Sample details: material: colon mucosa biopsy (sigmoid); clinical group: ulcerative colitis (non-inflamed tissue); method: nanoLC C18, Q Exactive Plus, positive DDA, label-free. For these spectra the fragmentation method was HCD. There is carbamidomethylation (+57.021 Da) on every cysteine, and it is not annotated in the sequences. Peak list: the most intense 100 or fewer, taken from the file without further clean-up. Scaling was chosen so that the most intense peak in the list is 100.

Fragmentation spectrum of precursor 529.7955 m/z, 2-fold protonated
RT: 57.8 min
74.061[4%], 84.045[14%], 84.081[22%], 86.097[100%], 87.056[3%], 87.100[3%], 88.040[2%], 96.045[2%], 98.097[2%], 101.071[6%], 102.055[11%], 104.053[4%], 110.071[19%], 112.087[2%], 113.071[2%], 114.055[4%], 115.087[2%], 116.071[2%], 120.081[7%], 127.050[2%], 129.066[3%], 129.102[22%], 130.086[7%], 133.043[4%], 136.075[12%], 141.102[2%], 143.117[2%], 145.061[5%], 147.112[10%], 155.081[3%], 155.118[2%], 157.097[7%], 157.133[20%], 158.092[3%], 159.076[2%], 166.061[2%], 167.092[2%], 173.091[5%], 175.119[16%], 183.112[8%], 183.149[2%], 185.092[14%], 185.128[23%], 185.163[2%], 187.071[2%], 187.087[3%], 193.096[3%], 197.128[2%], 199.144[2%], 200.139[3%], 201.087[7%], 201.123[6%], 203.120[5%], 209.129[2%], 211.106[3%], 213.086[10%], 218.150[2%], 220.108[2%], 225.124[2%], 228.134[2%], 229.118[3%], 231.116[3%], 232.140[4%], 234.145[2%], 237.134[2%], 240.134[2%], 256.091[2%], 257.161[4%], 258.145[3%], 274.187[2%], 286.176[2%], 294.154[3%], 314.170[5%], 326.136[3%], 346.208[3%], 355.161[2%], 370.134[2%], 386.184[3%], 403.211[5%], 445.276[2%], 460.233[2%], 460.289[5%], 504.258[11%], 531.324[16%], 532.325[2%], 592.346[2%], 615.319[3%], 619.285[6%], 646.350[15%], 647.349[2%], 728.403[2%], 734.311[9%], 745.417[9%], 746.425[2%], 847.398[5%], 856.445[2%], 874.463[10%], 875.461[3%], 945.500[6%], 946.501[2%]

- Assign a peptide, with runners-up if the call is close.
  IAEVDASVVR, highly likely, 85%

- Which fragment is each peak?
  86.097 = imm L/I, 185.128 = b2, 157.133 = a2, 175.119 = y1, 646.350 = y6, 84.045 = imm E-H2O, 102.055 = imm E, 874.463 = y8, 745.417 = y7, 945.500 = y9, 460.289 = y4, 314.170 = b3, 257.161 = y2-NH3, 87.100 = imm L/I 13C, 875.461 = y8 13C, 158.092 = y1-NH3, 258.145 = internal-ASV, 88.040 = imm D, 746.425 = y7 13C, 946.501 = y9 13C, 274.187 = y2, 856.445 = y8-H2O, 112.087 = imm R-NH3, 647.349 = y6 13C, 286.176 = a3, 240.134 = internal-ASV-H2O

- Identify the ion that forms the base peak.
  The ion imm L/I accounts for m/z 86.097: the immonium ion of leucine or isoleucine.

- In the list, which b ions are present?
  b2 and b3.